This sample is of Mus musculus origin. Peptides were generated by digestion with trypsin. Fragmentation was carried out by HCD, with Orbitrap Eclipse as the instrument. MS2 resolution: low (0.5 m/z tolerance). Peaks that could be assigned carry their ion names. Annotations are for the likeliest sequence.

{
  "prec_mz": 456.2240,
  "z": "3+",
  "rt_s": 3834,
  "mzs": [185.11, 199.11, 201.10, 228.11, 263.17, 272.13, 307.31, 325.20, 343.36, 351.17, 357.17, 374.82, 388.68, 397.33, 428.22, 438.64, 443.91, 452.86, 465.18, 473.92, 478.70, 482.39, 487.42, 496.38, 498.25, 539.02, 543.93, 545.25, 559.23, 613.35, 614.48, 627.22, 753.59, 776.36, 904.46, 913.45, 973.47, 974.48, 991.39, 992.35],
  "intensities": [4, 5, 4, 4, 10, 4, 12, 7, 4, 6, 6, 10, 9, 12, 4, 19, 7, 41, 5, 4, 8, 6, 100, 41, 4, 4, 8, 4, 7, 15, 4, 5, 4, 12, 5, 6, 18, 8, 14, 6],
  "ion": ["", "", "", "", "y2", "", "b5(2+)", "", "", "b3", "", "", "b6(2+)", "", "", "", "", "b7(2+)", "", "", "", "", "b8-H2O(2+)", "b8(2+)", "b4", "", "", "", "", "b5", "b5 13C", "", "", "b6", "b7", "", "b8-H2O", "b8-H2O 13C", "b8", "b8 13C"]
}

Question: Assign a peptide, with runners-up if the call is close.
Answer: RGHFDYQSLLM
Assignment confidence: 99%